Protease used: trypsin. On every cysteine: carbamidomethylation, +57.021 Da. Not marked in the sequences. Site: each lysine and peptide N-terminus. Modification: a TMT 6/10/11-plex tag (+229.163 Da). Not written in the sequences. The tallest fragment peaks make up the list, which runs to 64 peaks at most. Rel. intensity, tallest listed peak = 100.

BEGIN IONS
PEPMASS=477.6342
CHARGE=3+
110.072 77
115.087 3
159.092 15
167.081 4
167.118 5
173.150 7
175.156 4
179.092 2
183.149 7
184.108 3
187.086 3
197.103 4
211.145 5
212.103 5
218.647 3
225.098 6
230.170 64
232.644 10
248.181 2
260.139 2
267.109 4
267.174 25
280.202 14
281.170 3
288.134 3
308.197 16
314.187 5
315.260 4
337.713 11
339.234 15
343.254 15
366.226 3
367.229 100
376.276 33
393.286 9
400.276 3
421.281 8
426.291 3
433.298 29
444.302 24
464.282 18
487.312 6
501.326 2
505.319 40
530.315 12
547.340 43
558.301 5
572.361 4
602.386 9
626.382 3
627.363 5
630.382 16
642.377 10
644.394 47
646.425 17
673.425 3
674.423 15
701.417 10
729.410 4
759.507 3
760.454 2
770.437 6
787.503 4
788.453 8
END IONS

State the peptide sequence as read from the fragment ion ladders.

With a charge of 3+, the precursor at m/z 477.6342 amounts to 1429.881 Da as a neutral molecule.

Series: y; read from: C-terminus; start: water plus a proton (19.018):
y1 376.276: +357.258 = K(+229.16)
y2 433.298: +57.022 = G
y3 547.340: +114.042 = N
y4 644.394: +97.054 = P
The whole peptide (MH+) lies 786.49 above the last y ion, matching a gap, left open

Here is the b series, read from the N-terminus and starting from a proton (1.007):
b1 367.229: +366.222 = H with the terminal +229.16
b2 464.282: +97.053 = P
b4 674.423: +210.141 = maybe L/I + P; order not shown
b5 787.503: +113.080 = L/I

Partial sequence: HP<gap 210.141>LPNGK. I and L are not distinguished.

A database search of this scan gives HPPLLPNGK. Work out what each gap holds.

PL accounts for the 210.141 gap (calc. 210.137).
Peptide mass: 1429.881 Da (calculated).

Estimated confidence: firm
Peak labels:
110.07  H immonium
183.15  int. PL-CO
184.11  int. PN-CO
211.15  int. PL
212.10  int. PN
230.17  intact tag
232.64  b2++
281.17  b3++
308.20  int. PPL
314.19  y4-NH3++
337.71  b4++
339.23  a1+
367.23  b1+
376.28  y1+
421.28  int. PPLL
433.30  y2+
464.28  b2+
530.32  y3-NH3+
547.34  y3+
626.38  y4-H2O+
627.36  y4-NH3+
644.39  y4+
646.43  a4+
674.42  b4+
759.51  a5+
787.50  b5+